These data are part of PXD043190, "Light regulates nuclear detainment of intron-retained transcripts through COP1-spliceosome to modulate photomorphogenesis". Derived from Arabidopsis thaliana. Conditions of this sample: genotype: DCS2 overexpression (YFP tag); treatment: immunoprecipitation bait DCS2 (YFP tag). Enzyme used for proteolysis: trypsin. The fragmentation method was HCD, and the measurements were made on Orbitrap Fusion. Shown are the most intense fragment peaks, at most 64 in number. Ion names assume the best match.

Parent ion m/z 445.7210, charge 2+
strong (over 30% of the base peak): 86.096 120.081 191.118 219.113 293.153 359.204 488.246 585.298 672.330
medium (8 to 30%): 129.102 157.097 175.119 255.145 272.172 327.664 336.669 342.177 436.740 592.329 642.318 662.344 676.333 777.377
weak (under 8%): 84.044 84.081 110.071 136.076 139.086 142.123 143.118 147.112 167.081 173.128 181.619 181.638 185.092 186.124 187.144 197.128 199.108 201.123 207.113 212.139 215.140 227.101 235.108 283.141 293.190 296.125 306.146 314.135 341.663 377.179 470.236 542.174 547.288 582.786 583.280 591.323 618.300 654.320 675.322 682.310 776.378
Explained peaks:
175.119  y1
272.172  y2
359.204  y3
488.246  y4
585.298  y5
293.153  y5 2+
672.330  y6
336.669  y6 2+
219.113  b2
306.146  b3
255.145  y2-NH3
342.177  y3-NH3
470.236  y4-H2O
654.320  y6-H2O
327.664  y6-H2O 2+
191.118  a2
157.097  SP-CO internal
167.081  SP-H2O internal
185.092  SP internal
199.108  PE-CO internal
207.113  FS-CO internal
227.101  PE internal
235.108  FS internal
296.125  SPE-H2O internal
314.135  SPE internal
84.044  imm(E-H2O)
120.081  imm(F)
Matches:
* AFSPESPR - 99%
Modified residues: none
Share of listed intensity explained: 74%
Bond coverage: 6 of 7
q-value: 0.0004
Cleavage: one end was not made by the enzyme
Order taken from the database: A1-F2